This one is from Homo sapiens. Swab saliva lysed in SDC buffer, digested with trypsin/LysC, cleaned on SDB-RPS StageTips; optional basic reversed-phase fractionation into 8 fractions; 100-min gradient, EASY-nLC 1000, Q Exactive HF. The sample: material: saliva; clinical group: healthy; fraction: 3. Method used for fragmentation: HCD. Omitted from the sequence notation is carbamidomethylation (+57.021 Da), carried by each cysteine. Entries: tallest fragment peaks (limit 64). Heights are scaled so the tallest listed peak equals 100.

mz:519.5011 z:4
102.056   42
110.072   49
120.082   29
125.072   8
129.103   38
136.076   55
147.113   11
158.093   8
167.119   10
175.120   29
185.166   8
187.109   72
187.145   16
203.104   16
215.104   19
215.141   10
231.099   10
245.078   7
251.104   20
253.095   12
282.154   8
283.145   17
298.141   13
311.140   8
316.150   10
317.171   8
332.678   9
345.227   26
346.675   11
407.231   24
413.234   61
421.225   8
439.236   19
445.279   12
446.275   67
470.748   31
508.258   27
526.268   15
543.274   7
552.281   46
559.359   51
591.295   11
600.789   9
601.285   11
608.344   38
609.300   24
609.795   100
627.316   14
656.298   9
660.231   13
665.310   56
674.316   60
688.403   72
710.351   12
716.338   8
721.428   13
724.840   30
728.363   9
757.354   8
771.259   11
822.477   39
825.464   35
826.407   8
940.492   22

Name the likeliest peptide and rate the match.
KYFSTTEDYDHEITGLR - 99%

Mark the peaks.
102.056 -> imm. E; 110.072 -> imm. H; 120.082 -> imm. F; 136.076 -> imm. Y; 158.093 -> y1-NH3; 175.120 -> y1; 187.145 -> int(IT-CO); 203.104 -> int(TT); 215.141 -> int(IT); 231.099 -> int(TE); 245.078 -> int(ED); 253.095 -> int(DH); 283.145 -> int(YF-CO); 311.140 -> int(YF); 345.227 -> y3; 413.234 -> y7^2+; 421.225 -> b3-H2O; 439.236 -> b3; 446.275 -> y4; 470.748 -> y8^2+; 508.258 -> b4-H2O; 526.268 -> b4; 543.274 -> y9-H2O^2+; 552.281 -> y9^2+; 559.359 -> y5; 600.789 -> y10-H2O^2+; 601.285 -> y10-NH3^2+; 609.300 -> b5-H2O; 609.795 -> y10^2+; 627.316 -> b5; 665.310 -> y11-H2O^2+; 674.316 -> y11^2+; 688.403 -> y6; 710.351 -> b6-H2O; 724.840 -> y12^2+; 728.363 -> b6; 825.464 -> y7; 940.492 -> y8